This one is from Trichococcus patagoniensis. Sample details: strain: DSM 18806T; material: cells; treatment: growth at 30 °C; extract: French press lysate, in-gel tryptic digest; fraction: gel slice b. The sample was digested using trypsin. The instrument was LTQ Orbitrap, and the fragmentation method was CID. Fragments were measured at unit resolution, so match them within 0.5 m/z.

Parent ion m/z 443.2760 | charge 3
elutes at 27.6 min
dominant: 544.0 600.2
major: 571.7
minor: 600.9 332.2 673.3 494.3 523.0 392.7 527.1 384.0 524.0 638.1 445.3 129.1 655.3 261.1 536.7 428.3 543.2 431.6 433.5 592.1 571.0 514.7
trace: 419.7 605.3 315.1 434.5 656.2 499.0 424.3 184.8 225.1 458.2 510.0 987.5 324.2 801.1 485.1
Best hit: KIVWKEVLAGGK
Confidence: firm
Modifications: none
Molecular formula: C63H106N16O15
Error: +2.9 ppm
Matched intensity: 58%
Cleavages seen: 8 of 11
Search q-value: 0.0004
Protein: Isocitrate dehydrogenase [NADP] (C8U37_101225, A0A2T5IRE4)
Species: Trichococcus patagoniensis
Annotation:
  129.1 y1-H2O
  225.1 b2-NH3
  261.1 y3
  315.1 y4-NH3
  332.2 y4
  384.0 b6-H2O++
  445.3 y5
  494.3 y9++
  499.0 b8++
  527.1 b4
  544.0 y10++
  600.2 y11++
  673.3 y7
  987.5 y9